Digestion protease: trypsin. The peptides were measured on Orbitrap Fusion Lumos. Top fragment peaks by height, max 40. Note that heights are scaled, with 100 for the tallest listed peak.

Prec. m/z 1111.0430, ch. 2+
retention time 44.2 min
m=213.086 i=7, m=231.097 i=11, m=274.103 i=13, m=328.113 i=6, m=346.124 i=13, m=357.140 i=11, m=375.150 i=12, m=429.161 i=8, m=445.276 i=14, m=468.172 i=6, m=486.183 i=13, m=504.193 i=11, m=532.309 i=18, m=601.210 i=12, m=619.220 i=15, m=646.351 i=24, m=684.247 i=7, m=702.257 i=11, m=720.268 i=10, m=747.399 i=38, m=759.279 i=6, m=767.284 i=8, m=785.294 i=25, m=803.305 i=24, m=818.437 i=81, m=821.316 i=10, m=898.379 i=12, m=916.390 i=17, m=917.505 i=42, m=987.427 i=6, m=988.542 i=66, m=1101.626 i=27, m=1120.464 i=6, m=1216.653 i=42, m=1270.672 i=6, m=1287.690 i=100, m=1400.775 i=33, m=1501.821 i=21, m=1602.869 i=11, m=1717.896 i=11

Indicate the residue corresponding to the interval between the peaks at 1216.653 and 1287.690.
With a residue mass of 71.037, alanine (A) matches the gap of 71.037.

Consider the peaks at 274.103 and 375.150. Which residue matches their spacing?
That is a gap of 101.047, so it matches threonine (T) (residue mass 101.048).

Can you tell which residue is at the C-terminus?
Lysine, K.

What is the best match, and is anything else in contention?
SGETEDTTIADIAVATNSGQIK
Match probability: 99%
Not ruled out: none found

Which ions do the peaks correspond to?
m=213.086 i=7 [int. ET-H2O], m=231.097 i=11 [int. ET], m=274.103 i=13 [b3], m=328.113 i=6 [int. TED-H2O], m=346.124 i=13 [int. TED], m=357.140 i=11 [b4-H2O], m=375.150 i=12 [b4], m=429.161 i=8 [none], m=445.276 i=14 [y4], m=468.172 i=6 [none], m=486.183 i=13 [b5-H2O], m=504.193 i=11 [b5], m=532.309 i=18 [y5], m=601.210 i=12 [b6-H2O], m=619.220 i=15 [b6], m=646.351 i=24 [y6], m=684.247 i=7 [none], m=702.257 i=11 [b7-H2O], m=720.268 i=10 [b7], m=747.399 i=38 [y7], m=759.279 i=6 [none], m=767.284 i=8 [none], m=785.294 i=25 [none], m=803.305 i=24 [b8-H2O], m=818.437 i=81 [y8], m=821.316 i=10 [b8], m=898.379 i=12 [none], m=916.390 i=17 [b9-H2O], m=917.505 i=42 [y9], m=987.427 i=6 [b10-H2O], m=988.542 i=66 [y10], m=1101.626 i=27 [y11], m=1120.464 i=6 [b11], m=1216.653 i=42 [y12], m=1270.672 i=6 [y13-NH3], m=1287.690 i=100 [y13], m=1400.775 i=33 [y14], m=1501.821 i=21 [y15], m=1602.869 i=11 [y16], m=1717.896 i=11 [y17]